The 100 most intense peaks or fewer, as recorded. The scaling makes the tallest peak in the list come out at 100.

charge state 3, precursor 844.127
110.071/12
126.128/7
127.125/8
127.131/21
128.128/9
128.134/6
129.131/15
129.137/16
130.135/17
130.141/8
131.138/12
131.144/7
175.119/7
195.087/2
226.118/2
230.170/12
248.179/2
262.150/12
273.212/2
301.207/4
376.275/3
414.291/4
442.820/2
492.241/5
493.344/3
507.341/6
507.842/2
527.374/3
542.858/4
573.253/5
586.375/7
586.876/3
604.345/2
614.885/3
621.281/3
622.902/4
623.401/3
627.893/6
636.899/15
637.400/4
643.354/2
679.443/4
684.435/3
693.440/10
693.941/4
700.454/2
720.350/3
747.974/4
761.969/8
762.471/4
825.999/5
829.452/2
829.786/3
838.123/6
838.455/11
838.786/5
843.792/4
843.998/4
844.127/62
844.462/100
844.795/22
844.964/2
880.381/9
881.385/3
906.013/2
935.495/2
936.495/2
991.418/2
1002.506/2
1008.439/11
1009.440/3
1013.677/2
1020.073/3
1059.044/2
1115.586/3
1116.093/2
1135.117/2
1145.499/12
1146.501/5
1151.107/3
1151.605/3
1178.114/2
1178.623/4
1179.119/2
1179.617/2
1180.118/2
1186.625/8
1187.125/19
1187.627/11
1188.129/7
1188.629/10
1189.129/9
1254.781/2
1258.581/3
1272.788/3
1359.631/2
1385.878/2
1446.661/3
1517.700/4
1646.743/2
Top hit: [+229.1629]-ALLK[+229.1629]EASTIHQC[+57.0215]VETESR
How sure: high, 99%
Other candidates: none
Molecular formula: C102[13C]8H186N28[15N]2O35S; Theoretical neutral mass: 2529.3627 Da; Cleavages seen: 16 of 17; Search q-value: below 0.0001; Organism: Mus musculus; Precursor neutral mass: 2529.359 Da
Peak labels: H immonium at 110.071, tag reporter at 126.128, tag reporter at 127.125, tag reporter at 127.131, tag reporter at 128.128, tag reporter at 128.134, tag reporter at 129.131, tag reporter at 129.137, tag reporter at 130.135, tag reporter at 130.141, tag reporter at 131.138, tag reporter at 131.144, y1 at 175.119, intact tag at 230.170, y2 at 262.150, a1 at 273.212, b1 at 301.207, b2 at 414.291, b4++ at 442.820, y4 at 492.241, b5++ at 507.341, b5++ isotope at 507.842, b3 at 527.374, b6++ at 542.858, y9++ at 573.253, b7++ at 586.375, b7++ isotope at 586.876, y5 at 621.281, b8-H2O++ at 627.893, b8++ at 636.899, b8++ isotope at 637.400, b9-H2O++ at 684.435, b9++ at 693.440, b9++ isotope at 693.941, y6 at 720.350, b10++ at 761.969, b10++ isotope at 762.471, b11++ at 825.999, precursor-H2O+++ at 838.123, precursor-NH3+++ at 838.455, precursor-NH3+++ isotope at 838.786, precursor+++ at 844.127, precursor+++ isotope at 844.462, precursor+++ 2nd isotope at 844.795, y7 at 880.381, y7 isotope at 881.385, b12++ at 906.013, y8-NH3 at 991.418, y15++ at 1002.506, y8 at 1008.439, y8 isotope at 1009.440, b5 at 1013.677, b14++ at 1020.073, y16++ at 1059.044, y17++ at 1115.586, y17++ isotope at 1116.093, b16++ at 1135.117, y9 at 1145.499, y9 isotope at 1146.501, b17++ at 1178.623, b17++ isotope at 1179.119, b17++ 2nd isotope at 1179.617, b17++ 3rd isotope at 1180.118, b8-H2O at 1254.781, y10 at 1258.581, b8 at 1272.788, y11 at 1359.631, b9 at 1385.878, y12 at 1446.661, y13 at 1517.700, y14 at 1646.743

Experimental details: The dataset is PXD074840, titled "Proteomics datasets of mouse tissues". Derived from Mus musculus. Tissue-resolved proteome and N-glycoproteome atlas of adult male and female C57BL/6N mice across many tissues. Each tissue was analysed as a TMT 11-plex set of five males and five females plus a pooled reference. The proteins underwent trypsin digestion. Mass spectrometer Orbitrap Exploris 240, fragmentation HCD.